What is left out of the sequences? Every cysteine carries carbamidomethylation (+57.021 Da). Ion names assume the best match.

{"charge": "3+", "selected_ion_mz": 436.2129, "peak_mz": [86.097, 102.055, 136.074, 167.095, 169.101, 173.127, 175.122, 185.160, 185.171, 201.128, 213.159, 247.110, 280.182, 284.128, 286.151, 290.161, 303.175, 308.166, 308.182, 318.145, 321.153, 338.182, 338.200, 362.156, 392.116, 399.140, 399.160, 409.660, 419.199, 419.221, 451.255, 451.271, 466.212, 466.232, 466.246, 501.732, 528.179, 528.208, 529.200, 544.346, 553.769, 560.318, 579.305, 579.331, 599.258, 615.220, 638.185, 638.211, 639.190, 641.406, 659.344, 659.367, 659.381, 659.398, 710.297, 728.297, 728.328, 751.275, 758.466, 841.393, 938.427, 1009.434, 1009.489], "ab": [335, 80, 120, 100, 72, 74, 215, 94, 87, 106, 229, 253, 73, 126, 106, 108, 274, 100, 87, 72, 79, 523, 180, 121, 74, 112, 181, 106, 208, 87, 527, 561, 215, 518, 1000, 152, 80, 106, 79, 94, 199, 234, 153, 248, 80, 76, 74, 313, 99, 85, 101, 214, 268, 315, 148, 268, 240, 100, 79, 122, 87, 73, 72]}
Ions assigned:
ion	m/z
y1	175.122
y2	303.175
y3	466.246
y4	579.331
y4²⁺	290.161
y7	938.427
y9²⁺	553.769
b6	599.258
b7	728.297
b8	841.393
y2-NH3	286.151
b5-H2O	466.232
b7-H2O	710.297
a2	173.127
immonium L/I	86.097
immonium E	102.055
immonium Y	136.074
Best match: LSPADDELYQR
Reliability: confident
Modified residues: none
Chemical formula: C56H87N15O21
Calculated monoisotopic mass: 1305.6201 Da
Cleavages seen: 7 of 10
Protein: NADH dehydrogenase [ubiquinone] 1 alpha subcomplex assembly factor 3 (NDUFAF3, Q9BU61)
Position in protein: 34-44
Measured neutral mass: 1305.617 Da
Residues whose order the peaks leave open: L1-S2, P3-A4

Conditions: The sample comes from Homo sapiens. Peptides were produced with trypsin as the protease. Acquired on TripleTOF 5600.